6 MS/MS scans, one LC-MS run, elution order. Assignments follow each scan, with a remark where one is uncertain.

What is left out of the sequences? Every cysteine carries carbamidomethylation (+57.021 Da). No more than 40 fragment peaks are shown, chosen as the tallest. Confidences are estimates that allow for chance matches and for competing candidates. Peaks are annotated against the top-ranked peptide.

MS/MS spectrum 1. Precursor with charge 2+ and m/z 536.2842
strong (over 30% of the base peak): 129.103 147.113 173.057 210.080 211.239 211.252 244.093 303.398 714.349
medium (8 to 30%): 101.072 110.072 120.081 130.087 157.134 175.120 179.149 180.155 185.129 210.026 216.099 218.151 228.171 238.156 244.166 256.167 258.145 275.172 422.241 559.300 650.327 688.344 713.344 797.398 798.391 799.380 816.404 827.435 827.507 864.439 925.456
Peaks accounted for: 101.072 is imm. Q | 110.072 is imm. H | 120.081 is imm. F | 129.103 is a1 | 130.087 is y1-17 | 147.113 is y1 | 228.171 is a2 | 238.156 is b2-18 | 256.167 is b2 | 258.145 is y2-17 | 275.172 is y2 | 422.241 is y3 | 559.300 is y4 | 650.327 is b5 | 688.344 is y5 | 797.398 is b6 | 798.391 is y6-18 | 799.380 is y6-17 | 816.404 is y6 | 925.456 is b7
Candidate peptides:
1. (fo)-KVQEHFQK 0.55
2. K(fo)VQEHFQK 0.20
These differ only in where the modification sits.

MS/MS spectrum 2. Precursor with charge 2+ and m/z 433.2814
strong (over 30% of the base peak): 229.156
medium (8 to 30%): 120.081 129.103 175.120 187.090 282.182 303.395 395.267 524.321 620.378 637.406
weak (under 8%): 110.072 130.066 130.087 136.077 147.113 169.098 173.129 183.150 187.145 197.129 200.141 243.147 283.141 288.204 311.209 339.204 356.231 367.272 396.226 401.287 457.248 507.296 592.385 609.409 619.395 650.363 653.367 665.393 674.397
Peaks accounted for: 169.098 is internal-PA | 229.156 is y2 | 243.147 is b2 | 282.182 is internal-PAL | 283.141 is internal-NPA | 395.267 is internal-PALI | 396.226 is internal-NPAL | 507.296 is b5-17 | 524.321 is b5 | 609.409 is a6 | 619.395 is b6-18 | 620.378 is b6-17 | 637.406 is b6
Candidate peptides:
1. KNPALIPL 0.40

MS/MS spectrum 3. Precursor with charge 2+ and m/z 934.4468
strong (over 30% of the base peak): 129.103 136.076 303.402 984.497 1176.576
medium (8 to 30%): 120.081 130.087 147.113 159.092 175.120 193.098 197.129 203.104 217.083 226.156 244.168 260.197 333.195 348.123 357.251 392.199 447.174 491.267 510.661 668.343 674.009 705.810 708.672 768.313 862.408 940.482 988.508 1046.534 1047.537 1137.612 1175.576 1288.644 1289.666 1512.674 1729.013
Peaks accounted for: 129.103 is y1-18 | 130.087 is y1-17 | 147.113 is y1 | 203.104 is a2 | 348.123 is internal-SEM | 392.199 is y3 | 447.174 is b4 | 491.267 is y4 | 862.408 is y7 | 1046.534 is y9 | 1047.537 is y9 iso1 | 1175.576 is y10 | 1176.576 is y10 iso1
Candidate peptides:
1. TESEMIELAQNEVNMK picked at isotope +2 0.99
Elemental formula: C76H128N20O30S2

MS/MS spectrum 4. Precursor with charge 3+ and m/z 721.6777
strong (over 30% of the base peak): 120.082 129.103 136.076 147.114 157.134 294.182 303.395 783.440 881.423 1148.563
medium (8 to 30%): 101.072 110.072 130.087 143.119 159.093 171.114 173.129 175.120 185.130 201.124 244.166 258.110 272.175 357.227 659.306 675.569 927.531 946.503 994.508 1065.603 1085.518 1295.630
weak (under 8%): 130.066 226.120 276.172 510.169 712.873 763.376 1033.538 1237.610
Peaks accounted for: 101.072 is imm. Q | 120.082 is imm. F | 129.103 is y1-18 | 130.087 is y1-17 | 136.076 is imm. Y | 147.114 is y1 | 157.134 is a2 | 159.093 is imm. W | 185.130 is b2 | 244.166 is y2 | 510.169 is internal-GCEY | 881.423 is y7 | 994.508 is y8 | 1237.610 is y10
Candidate peptides:
1. ALQEFGYDGWIGCEYKPK picked at isotope +2 0.90
Elemental formula: C100H141N23O29S

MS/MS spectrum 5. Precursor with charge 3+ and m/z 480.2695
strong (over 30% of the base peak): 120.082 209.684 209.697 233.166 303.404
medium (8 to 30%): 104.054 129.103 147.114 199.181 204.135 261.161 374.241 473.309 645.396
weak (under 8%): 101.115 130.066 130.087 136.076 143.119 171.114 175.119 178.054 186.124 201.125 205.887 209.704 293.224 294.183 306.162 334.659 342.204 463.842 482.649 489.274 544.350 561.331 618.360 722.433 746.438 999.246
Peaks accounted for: 104.054 is imm. M | 120.082 is imm. F | 129.103 is y1-18 | 130.087 is y1-17 | 143.119 is internal-AV-28 | 147.114 is y1 | 171.114 is internal-AV | 186.124 is y2-18 | 204.135 is y2 | 233.166 is a2 | 261.161 is b2 | 342.204 is internal-LLD | 374.241 is b3 | 473.309 is y5 | 489.274 is b4 | 544.350 is y6 | 645.396 is y7 | 746.438 is y8
Candidate peptides:
1. FLLDMATTAVAVGK picked at isotope +2 0.99
Elemental formula: C65H109N15O19S

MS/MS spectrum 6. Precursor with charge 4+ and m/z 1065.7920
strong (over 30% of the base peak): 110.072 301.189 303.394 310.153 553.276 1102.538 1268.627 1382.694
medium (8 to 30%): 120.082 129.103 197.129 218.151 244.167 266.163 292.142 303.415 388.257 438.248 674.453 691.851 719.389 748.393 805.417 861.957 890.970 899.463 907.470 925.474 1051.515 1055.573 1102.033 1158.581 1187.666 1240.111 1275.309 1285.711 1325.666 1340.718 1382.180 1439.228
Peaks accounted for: 110.072 is imm. H | 120.082 is imm. F | 129.103 is y1-18 | 244.167 is y2 | 266.163 is internal-HK | 292.142 is b3-18 | 301.189 is y3 | 310.153 is b3 | 438.248 is b4 | 553.276 is b5 | 691.851 is b13^2+ | 748.393 is b14^2+ | 805.417 is b15^2+ | 861.957 is b16^2+ | 899.463 is y8 | 907.470 is b9-18 | 925.474 is b9 | 1051.515 is y17^2+ | 1055.573 is y9 | 1102.033 is y18^2+ | 1102.538 is y18^2+ iso1 | 1158.581 is y19^2+ | 1240.111 is y20^2+ | 1268.627 is y21^2+ | 1340.718 is y11 | 1382.180 is y23^2+ | 1382.694 is b13
Candidate peptides:
1. TAHKN(deam)GTTLKEEAINLGYLTEQQFNDWVRPEQMLGPK picked at isotope +2 0.90
Elemental formula: C188H293N51O60S

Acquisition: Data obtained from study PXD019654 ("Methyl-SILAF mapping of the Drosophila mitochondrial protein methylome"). The specimen is from Drosophila melanogaster. Digestion of the proteins employed trypsin. The data were collected using HCD fragmentation.